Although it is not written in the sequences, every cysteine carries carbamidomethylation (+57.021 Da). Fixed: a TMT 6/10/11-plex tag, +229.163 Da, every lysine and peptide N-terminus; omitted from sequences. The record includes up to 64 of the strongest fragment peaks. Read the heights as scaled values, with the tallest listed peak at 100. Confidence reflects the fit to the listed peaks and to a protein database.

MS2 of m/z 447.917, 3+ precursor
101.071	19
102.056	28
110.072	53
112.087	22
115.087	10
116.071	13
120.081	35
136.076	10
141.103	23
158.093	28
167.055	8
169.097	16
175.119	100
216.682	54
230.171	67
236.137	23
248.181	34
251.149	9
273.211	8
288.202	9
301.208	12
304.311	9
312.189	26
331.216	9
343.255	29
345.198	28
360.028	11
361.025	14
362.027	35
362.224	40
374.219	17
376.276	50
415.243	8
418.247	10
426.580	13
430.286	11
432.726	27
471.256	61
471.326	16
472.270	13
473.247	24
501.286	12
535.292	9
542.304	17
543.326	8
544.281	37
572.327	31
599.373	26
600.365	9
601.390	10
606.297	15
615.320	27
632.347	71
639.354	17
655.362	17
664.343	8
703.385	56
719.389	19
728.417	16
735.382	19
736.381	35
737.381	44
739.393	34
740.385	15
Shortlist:
1. STVDAPAPAAGR, 0.99
PTMs: only the fixed ones
Explained intensity: 27%
Bonds covered: 7 of 11
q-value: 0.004
Species: Rattus norvegicus
Fragment ions: 112.09: R-NH3 immonium | 158.09: y_1-NH3 | 175.12: y_1 | 230.17: cleaved tag | 236.14: y_5^2 | 374.22: y_4 | 418.25: b_2 | 542.30: y_6 | 632.35: b_4 | 639.35: y_7 | 703.39: b_5

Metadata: Taxonomy: Rattus norvegicus. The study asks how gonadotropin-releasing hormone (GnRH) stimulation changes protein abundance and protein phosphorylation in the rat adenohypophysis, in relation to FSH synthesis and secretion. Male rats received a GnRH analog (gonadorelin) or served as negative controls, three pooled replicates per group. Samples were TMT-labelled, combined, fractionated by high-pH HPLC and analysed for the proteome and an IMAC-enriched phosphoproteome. The sample was digested using trypsin. Precursors were fragmented using HCD; instrument: Q Exactive HF.